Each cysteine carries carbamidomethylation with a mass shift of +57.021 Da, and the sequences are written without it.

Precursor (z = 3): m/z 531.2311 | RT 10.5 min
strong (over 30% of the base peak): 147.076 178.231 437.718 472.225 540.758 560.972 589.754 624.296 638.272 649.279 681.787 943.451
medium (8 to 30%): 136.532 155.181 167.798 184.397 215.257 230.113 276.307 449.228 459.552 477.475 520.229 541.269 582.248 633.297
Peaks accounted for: 520.229 y4, 649.279 y5 +E, 437.718 y7^2 +PK, 589.754 y9^2 +HS(+79.97), 638.272 y10^2 +P, 681.787 y11^2 +S, 230.113 b2 +TQ, 943.451 y8-98, 472.225 y8-98^2, 540.758 y9-98^2
Top hit: TQSPHS(+79.97)PKEESER, almost certain, 99%
Modifications: phosphorylation on S6
Elemental formula: C61H99N20O28P
Error: +2.5 ppm
Matched intensity: 51%
Bonds covered: 6 of 12
Protein's organism: Mus musculus
Order taken from the database: T1-Q2, H5-S6, P7-K8, E10-R13

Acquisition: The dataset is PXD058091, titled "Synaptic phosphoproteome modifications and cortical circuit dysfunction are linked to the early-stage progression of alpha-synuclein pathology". Biological source: Mus musculus. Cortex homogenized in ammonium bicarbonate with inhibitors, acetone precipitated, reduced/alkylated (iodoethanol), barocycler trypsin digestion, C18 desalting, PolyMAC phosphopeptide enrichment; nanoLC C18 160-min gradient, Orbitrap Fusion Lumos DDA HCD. Conditions of this sample: strain: C57; material: sensorimotor cortex homogenate; treatment: monomeric alpha-synuclein (control); time: 3 months post-injection; extract: phosphopeptide enrichment (PolyMAC). Protease used: trypsin. Mass spectrometer Orbitrap Fusion Lumos, fragmentation HCD.